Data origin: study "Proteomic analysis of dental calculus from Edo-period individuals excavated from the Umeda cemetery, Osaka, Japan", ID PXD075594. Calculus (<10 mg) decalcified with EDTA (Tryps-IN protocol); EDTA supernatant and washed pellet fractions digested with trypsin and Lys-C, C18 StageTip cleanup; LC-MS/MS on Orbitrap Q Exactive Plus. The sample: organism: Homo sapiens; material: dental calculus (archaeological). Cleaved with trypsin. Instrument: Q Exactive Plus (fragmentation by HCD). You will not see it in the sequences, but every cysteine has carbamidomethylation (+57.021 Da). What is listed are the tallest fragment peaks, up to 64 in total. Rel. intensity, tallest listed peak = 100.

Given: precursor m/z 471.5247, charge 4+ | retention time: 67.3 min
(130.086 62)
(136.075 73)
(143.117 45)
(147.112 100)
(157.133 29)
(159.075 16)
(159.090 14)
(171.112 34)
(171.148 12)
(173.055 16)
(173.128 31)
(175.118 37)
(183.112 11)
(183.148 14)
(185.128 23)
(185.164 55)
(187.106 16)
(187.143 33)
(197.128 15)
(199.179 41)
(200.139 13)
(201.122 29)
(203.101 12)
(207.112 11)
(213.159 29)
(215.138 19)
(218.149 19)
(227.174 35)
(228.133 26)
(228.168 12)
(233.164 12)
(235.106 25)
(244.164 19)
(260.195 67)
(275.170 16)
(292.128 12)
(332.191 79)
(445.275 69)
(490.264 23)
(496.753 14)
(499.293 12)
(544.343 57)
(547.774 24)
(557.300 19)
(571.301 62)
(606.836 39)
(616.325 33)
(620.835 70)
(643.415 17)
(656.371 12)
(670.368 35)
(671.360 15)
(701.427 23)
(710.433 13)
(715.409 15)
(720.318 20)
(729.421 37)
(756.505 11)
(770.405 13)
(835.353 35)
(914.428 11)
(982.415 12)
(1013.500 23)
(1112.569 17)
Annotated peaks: 147.11 = y1 +K, 218.15 = y2 +A, 275.17 = y3 +G, 332.19 = y4 +G, 445.28 = y5 +L, 544.34 = y6 +V, 643.42 = y7 +V, 228.17 = b2 +KV, 571.30 = b10++, 620.84 = b11++ +V, 670.37 = b12++ +V, 130.09 = y1-NH3, 200.14 = y2-H2O, 201.12 = y2-NH3, 228.13 = int(LGG), 136.08 = imm. Y
Match: KVAEAPERPYVVVLGGAK, probability 99%
Elemental formula: C86H143N23O24 | Calculated monoisotopic mass: 1882.0676 Da | Mass error: +1.1 ppm | Backbone bonds with an ion: 9 of 17 | Precursor neutral mass: 1882.070 Da | Residues whose order the peaks leave open: K1-V2, A3-Y10